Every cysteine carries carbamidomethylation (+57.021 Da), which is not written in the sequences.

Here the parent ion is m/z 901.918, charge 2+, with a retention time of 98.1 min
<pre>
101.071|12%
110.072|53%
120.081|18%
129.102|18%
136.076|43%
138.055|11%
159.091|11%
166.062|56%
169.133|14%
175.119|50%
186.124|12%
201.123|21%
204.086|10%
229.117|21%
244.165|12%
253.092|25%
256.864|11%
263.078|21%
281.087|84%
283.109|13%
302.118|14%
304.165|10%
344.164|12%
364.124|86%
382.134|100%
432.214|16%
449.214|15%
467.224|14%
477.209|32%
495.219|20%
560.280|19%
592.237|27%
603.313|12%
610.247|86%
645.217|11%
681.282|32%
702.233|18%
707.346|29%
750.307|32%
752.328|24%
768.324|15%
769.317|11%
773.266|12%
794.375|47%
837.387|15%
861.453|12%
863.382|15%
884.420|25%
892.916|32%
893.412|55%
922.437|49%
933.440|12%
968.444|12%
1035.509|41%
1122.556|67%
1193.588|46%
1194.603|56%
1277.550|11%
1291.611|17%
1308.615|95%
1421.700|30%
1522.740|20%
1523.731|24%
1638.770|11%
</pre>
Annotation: 175.119 [y1 +R], 304.165 [y2 +E], 432.214 [y3 +Q], 560.280 [y4 +Q], 707.346 [y5 +F], 794.375 [y6 +S], 922.437 [y7 +Q], 1035.509 [y8 +L], 1122.556 [y9 +S], 1193.588 [y10 +A], 1308.615 [y11 +D], 1421.700 [y12 +L], 1522.740 [y13 +T], 166.062 [b1 +[Formyl]-H], 281.087 [b2 +D], 382.134 [b3 +T], 495.219 [b4 +L], 610.247 [b5 +D], 681.282 [b6 +A], 768.324 [b7 +S], 263.078 [b2-H2O], 364.124 [b3-H2O], 477.209 [b4-H2O], 592.237 [b5-H2O], 750.307 [b7-H2O], 863.382 [b8-H2O], 253.092 [a2], 467.224 [a4], 892.916 [precursor-H2O++], 893.412 [precursor-NH3++], 201.123 [int SL], 229.117 [int LD], 101.071 [imm. Q], 110.072 [imm. H], 120.081 [imm. F], 1523.731 [y13 isotope]
What it could be: {"[Formyl]-HDTLDASLQSFQQER": 0.90}
PTMs: formylation on the N-terminus; Elemental formula: C75H115N23O29; Theoretical neutral mass: 1801.8231 Da; Intensity explained: 75%; Bonds covered: 14 of 14; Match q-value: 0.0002; From protein: Spectrin alpha chain, erythrocytic 1 (Spta1, P08032); Species: Mus musculus

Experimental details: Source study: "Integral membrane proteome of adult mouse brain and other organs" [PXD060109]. Sample source (organism): Mus musculus. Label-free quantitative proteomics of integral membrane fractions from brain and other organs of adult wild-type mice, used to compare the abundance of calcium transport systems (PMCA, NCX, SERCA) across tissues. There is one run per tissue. Conditions of this sample: genotype: wild type; material: spleen; extract: integral membrane fraction (carbonate-extracted); time: adult. The protease here was trypsin.